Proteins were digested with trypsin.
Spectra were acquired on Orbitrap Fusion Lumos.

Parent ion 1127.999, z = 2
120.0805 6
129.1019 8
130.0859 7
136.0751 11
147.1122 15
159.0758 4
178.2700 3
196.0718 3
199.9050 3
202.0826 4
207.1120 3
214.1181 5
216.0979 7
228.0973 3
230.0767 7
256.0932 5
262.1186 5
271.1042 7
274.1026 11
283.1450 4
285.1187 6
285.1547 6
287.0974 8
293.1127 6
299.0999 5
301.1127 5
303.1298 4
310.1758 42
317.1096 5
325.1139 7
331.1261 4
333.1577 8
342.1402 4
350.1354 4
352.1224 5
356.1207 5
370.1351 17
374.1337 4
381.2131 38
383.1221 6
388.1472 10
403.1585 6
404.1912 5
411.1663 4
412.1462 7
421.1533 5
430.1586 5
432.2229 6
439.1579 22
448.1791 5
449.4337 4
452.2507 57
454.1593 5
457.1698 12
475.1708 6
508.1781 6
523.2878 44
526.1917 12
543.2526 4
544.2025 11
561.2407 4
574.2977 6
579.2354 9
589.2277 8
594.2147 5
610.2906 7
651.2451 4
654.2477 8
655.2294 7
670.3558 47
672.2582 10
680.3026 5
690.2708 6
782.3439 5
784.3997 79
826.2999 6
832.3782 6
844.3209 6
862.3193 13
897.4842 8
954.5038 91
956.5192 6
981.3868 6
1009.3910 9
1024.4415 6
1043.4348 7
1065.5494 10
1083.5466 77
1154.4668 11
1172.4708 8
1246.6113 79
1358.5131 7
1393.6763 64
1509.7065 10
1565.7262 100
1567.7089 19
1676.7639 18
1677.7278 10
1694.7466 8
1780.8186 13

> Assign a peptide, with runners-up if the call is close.
TGDGGSSQGDFYEGINFAAAYK (99%)

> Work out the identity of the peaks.
1565.7262 y14 | 954.5038 y9 | 784.3997 y7 | 1246.6113 y11 | 1083.5466 y10 | 1393.6763 y12 | 452.2507 y4 | 670.3558 y6 | 523.2878 y5 | 310.1758 y2 | 381.2131 y3 | 1676.7639 y15-NH3 | 370.1351 b5-H2O | 147.1122 y1 | 1780.8186 y16 | 862.3193 b10 | 457.1698 b6-H2O | 274.1026 b3 | 136.0751 imm Y | 544.2025 b7-H2O | 672.2582 b8-H2O | 388.1472 b5 | 1009.3910 b11 | 333.1577 internal NFA | 897.4842 y8 | 287.0974 internal GDGG | 129.1019 y1-H2O | 216.0979 internal SQ | 1358.5131 b14 | 230.0767 internal GDG | 130.0859 y1-NH3 | 981.3868 a11 | 285.1547 internal GIN | 432.2229 internal GINF | 690.2708 b8 | 120.0805 imm F | 293.1127 internal YE | 404.1912 internal NFAA | 301.1127 internal QGD | 214.1181 internal AAA | 256.0932 b3-H2O | 262.1186 internal NF | 448.1791 internal QGDF | 317.1096 internal DGGS | 331.1261 b4 | 350.1354 internal YEG | 303.1298 a4 | 159.0758 b2 | 202.0826 internal GGS

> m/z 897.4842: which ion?
At m/z 897.4842 the ion is y8, which denotes the last 8 residues (INFAAAYK), charge 1+.